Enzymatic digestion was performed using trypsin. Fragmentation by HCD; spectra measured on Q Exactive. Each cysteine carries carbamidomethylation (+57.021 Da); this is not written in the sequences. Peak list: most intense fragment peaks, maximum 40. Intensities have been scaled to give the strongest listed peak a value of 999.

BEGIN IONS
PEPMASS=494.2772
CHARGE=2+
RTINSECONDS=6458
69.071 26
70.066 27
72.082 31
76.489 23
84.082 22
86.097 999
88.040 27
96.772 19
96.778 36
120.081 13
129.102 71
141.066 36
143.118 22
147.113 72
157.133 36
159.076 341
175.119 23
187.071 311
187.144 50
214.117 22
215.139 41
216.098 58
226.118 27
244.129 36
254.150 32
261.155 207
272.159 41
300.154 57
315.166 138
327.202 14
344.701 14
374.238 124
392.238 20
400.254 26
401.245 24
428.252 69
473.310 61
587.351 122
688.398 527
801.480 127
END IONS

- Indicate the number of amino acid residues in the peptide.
  9 residues.

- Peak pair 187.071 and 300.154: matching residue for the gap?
  The observed gap, 113.083, agrees with the residue mass of leucine or isoleucine (L/I), 113.084.

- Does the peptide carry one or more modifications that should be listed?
  No.

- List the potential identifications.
  DAITNVINK
Chance of being right: 99%
Alternatives: -

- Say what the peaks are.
  imm. V: 72.082
imm. K-NH3: 84.082
imm. L/I: 86.097
a1: 88.040
y1-H2O: 129.102
y1: 147.113
a2: 159.076
b2: 187.071
IT-CO internal: 187.144
NV internal: 214.117
IT internal: 215.139
TN internal: 216.098
y2-NH3: 244.129
y2: 261.155
a3: 272.159
b3: 300.154
TNV internal: 315.166
NVI internal: 327.202
y6^2: 344.701
y3: 374.238
y7-H2O^2: 392.238
y7^2: 401.245
y8-NH3^2: 428.252
y4: 473.310
y5: 587.351
y6: 688.398
y7: 801.480